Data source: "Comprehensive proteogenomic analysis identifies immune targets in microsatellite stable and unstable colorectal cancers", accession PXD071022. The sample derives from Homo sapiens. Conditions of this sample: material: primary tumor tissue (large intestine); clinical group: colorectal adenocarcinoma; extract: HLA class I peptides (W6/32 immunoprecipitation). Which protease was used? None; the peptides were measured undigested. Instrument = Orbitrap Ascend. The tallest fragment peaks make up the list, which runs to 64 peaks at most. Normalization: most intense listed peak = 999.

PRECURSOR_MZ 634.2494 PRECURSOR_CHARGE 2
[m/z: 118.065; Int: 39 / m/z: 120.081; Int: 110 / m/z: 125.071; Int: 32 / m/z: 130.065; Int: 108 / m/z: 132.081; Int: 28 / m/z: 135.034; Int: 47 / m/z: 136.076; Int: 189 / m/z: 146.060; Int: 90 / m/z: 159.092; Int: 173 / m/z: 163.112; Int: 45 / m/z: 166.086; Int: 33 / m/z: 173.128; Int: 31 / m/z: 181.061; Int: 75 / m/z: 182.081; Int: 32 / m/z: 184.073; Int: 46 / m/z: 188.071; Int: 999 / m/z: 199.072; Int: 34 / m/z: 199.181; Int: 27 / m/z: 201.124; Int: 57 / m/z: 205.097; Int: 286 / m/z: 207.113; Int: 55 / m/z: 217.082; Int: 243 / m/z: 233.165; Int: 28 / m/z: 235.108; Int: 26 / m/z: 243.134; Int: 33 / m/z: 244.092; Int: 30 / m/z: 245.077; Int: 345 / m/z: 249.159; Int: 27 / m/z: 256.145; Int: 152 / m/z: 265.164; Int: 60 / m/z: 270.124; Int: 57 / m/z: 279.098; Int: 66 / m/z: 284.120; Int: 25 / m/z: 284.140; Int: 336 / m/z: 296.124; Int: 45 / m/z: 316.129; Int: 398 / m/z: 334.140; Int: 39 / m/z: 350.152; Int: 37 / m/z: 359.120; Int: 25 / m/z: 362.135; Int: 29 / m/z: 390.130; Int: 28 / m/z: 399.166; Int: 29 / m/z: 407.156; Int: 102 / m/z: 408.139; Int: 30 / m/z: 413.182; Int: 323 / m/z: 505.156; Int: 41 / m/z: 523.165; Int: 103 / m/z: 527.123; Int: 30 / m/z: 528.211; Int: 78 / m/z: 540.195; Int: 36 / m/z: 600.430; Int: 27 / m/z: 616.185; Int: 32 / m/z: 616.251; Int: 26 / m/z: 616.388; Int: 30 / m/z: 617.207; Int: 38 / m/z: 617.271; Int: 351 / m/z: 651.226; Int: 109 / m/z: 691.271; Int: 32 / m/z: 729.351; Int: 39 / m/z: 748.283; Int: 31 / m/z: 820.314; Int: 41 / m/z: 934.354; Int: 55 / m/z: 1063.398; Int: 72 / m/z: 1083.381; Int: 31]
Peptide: DEYDQPWEW (prob. 99%)
Chemical formula: C59H70N12O20
Calculated mass: 1266.4829 Da
Mass error: +1.0 ppm
Share of listed intensity explained: 47%
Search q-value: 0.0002
Measured neutral mass: 1266.484 Da
Stretches of unproven order: D1-E2
Annotated peaks:
[m/z: 118.065; Int: 39 <unassigned> / m/z: 120.081; Int: 110 <unassigned> / m/z: 125.071; Int: 32 <unassigned> / m/z: 130.065; Int: 108 <unassigned> / m/z: 132.081; Int: 28 <unassigned> / m/z: 135.034; Int: 47 <unassigned> / m/z: 136.076; Int: 189 <immonium Y> / m/z: 146.060; Int: 90 <unassigned> / m/z: 159.092; Int: 173 <immonium W> / m/z: 163.112; Int: 45 <unassigned> / m/z: 166.086; Int: 33 <unassigned> / m/z: 173.128; Int: 31 <unassigned> / m/z: 181.061; Int: 75 <unassigned> / m/z: 182.081; Int: 32 <unassigned> / m/z: 184.073; Int: 46 <unassigned> / m/z: 188.071; Int: 999 <unassigned> / m/z: 199.072; Int: 34 <unassigned> / m/z: 199.181; Int: 27 <unassigned> / m/z: 201.124; Int: 57 <unassigned> / m/z: 205.097; Int: 286 <y1> / m/z: 207.113; Int: 55 <unassigned> / m/z: 217.082; Int: 243 <a2> / m/z: 233.165; Int: 28 <unassigned> / m/z: 235.108; Int: 26 <unassigned> / m/z: 243.134; Int: 33 <unassigned> / m/z: 244.092; Int: 30 <unassigned> / m/z: 245.077; Int: 345 <b2> / m/z: 249.159; Int: 27 <unassigned> / m/z: 256.145; Int: 152 <unassigned> / m/z: 265.164; Int: 60 <unassigned> / m/z: 270.124; Int: 57 <unassigned> / m/z: 279.098; Int: 66 <unassigned> / m/z: 284.120; Int: 25 <unassigned> / m/z: 284.140; Int: 336 <unassigned> / m/z: 296.124; Int: 45 <unassigned> / m/z: 316.129; Int: 398 <y2-H2O> / m/z: 334.140; Int: 39 <y2> / m/z: 350.152; Int: 37 <unassigned> / m/z: 359.120; Int: 25 <unassigned> / m/z: 362.135; Int: 29 <unassigned> / m/z: 390.130; Int: 28 <b3-H2O> / m/z: 399.166; Int: 29 <unassigned> / m/z: 407.156; Int: 102 <internal-YDQ> / m/z: 408.139; Int: 30 <b3> / m/z: 413.182; Int: 323 <internal-PWE> / m/z: 505.156; Int: 41 <b4-H2O> / m/z: 523.165; Int: 103 <b4> / m/z: 527.123; Int: 30 <unassigned> / m/z: 528.211; Int: 78 <unassigned> / m/z: 540.195; Int: 36 <unassigned> / m/z: 600.430; Int: 27 <unassigned> / m/z: 616.185; Int: 32 <unassigned> / m/z: 616.251; Int: 26 <unassigned> / m/z: 616.388; Int: 30 <unassigned> / m/z: 617.207; Int: 38 <unassigned> / m/z: 617.271; Int: 351 <y4> / m/z: 651.226; Int: 109 <b5> / m/z: 691.271; Int: 32 <unassigned> / m/z: 729.351; Int: 39 <unassigned> / m/z: 748.283; Int: 31 <b6> / m/z: 820.314; Int: 41 <unassigned> / m/z: 934.354; Int: 55 <b7> / m/z: 1063.398; Int: 72 <b8> / m/z: 1083.381; Int: 31 <unassigned>]